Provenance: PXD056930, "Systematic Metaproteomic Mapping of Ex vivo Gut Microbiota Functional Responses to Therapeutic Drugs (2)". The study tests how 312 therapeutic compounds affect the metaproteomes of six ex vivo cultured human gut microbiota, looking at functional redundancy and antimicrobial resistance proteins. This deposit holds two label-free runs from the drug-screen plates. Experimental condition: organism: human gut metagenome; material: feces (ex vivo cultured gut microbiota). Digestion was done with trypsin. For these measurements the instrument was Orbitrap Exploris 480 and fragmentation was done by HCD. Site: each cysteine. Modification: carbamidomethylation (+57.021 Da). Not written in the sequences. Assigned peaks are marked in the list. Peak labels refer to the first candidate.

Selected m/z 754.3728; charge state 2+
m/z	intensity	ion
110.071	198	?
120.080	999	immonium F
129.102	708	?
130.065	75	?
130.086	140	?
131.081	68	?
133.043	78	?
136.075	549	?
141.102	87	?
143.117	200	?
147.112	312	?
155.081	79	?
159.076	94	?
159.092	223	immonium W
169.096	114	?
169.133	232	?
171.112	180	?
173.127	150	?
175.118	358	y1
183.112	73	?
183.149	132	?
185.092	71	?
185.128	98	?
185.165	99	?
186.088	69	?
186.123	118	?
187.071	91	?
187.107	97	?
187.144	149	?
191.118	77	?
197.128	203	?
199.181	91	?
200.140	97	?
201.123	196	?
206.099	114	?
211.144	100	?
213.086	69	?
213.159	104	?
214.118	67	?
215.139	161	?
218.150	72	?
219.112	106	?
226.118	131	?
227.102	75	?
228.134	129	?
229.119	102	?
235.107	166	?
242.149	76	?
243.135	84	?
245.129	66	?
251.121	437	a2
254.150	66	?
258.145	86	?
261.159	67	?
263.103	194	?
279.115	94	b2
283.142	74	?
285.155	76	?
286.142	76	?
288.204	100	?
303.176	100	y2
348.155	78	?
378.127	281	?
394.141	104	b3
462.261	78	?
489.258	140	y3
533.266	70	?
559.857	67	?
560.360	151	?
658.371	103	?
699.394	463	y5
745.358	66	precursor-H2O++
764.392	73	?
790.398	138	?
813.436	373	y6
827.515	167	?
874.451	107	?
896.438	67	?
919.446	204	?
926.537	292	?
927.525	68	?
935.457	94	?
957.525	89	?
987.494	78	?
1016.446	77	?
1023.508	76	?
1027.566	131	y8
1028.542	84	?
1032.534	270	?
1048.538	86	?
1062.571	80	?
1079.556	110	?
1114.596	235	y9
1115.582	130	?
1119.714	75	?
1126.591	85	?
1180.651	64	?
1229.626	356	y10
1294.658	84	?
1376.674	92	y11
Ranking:
* MFDSTLNPLWQR [99%]
Chemical formula: C68H102N18O19S
Explained intensity: 28%
Backbone bonds with an ion: 9 of 11
Observed mass: 1506.731 Da
Probably co-isolated: DFDVIESAVAESAR/2 at m/z 754.86, with 263.10 (b2), 378.13 (b3), 533.27 (y5), 790.40 (y8), 919.45 (y9), 1032.53 (y10)